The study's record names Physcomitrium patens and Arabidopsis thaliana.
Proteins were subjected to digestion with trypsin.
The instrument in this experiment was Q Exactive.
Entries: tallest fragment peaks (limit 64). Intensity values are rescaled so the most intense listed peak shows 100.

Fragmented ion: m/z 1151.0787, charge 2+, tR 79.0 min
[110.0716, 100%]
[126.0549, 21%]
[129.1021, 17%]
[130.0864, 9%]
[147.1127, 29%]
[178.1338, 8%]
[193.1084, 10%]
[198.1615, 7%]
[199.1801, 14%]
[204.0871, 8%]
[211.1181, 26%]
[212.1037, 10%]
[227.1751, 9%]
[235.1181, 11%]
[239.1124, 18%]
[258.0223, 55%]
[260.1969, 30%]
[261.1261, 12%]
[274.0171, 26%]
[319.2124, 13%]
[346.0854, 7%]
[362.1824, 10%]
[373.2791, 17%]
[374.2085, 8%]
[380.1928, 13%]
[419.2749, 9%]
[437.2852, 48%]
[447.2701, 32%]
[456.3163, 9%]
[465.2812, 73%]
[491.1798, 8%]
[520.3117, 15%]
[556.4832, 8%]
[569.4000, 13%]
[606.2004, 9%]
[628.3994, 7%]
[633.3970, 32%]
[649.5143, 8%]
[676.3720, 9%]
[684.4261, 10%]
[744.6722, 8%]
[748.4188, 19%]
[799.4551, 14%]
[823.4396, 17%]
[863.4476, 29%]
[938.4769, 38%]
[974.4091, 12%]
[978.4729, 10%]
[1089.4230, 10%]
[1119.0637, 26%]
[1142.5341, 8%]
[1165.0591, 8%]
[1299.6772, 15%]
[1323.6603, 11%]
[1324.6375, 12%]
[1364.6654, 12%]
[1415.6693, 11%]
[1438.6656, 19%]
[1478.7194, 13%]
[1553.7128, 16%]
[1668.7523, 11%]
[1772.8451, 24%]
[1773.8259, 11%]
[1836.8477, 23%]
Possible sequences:
1) IITHPNFN[+0.9840]GNTLDN[+0.9840]DIM[+15.9949]LIK - leaning, 75%
2) IITHPNFNGN[+0.9840]TLDN[+0.9840]DIM[+15.9949]LIK - doubtful, 20%
Fragment matches, taking the likeliest candidate: immonium H (110.0716), b4 (465.2812), a4 (437.2852), b8 (938.4769), b4-H2O (447.2701), y5 (633.3970), y2 (260.1969), y1 (147.1127), y7 (863.4476), int TH-CO (211.1181), precursor-CH4SO^2 (1119.0637), y16 (1836.8477), b13 (1438.6656), y6 (748.4188), int TH (239.1124), b7 (823.4396), y3 (373.2791), y1-H2O (129.1021), b14 (1553.7128), y12-CH4SO (1299.6772), y4 (520.3117), y7-CH4SO (799.4551), a2 (199.1801), y5-CH4SO (569.4000), y13 (1478.7194), int IM[+15.9949] (261.1261), b12 (1323.6603), int HP (235.1181), b15 (1668.7523), y6-CH4SO (684.4261), y8 (978.4729), int PN (212.1037), y1-NH3 (130.0864), b6 (676.3720), y4-CH4SO (456.3163), b2 (227.1751), int IM[+15.9949]L (374.2085), precursor-NH3^2 (1142.5341), int N[+0.9840]DIM[+15.9949] (491.1798), int DN[+0.9840]D (346.0854)